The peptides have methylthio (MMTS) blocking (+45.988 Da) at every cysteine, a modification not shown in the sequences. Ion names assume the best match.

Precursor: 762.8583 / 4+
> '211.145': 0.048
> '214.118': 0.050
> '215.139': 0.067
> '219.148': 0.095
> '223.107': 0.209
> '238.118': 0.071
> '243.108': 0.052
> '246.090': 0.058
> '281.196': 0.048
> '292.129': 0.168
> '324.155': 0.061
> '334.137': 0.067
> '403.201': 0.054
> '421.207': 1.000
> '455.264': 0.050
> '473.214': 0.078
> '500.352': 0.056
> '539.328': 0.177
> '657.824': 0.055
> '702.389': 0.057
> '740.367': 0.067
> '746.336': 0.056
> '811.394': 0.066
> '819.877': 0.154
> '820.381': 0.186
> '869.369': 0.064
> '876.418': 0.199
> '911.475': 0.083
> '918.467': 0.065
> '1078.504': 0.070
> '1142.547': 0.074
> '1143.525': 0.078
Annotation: y2 +GF = 223.11 | y3 +T = 324.16 | y4 +P = 421.21 | b8 = 869.37 | b15++ = 819.88 | b16++ +L = 876.42 | b21++ = 1143.53 | int. PL = 211.15 | int. NV = 214.12 | int. MN = 246.09 | int. PLML = 455.26 | int. MNVQ = 473.21 | b15++ isotope = 820.38
Putative peptide: KSGSNEEHKDGQPLMLMNSAMNVQPTGF at M+1
Confidence in the match: probable, 90%
Chemical formula: C127H203N37O44S3
Calculated mass: 3046.3947 Da
Bonds covered: 7 of 27
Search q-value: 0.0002
Source protein: Clathrin heavy chain (CHC1, P22137)
Observed mass: 3047.404 Da (M+1 peak)
Residues the ladder does not order: K1-H8, K9-M15, M17-M21, N22-Q24, G27-F28

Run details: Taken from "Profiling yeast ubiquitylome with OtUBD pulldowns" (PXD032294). The sample originates from Saccharomyces cerevisiae. Sample conditions: material: whole cell lysate, affinity pulldown eluate; medium: YPD; time: mid-exponential phase. Enzymatic digestion was performed using trypsin. Instrument of acquisition: Q Exactive.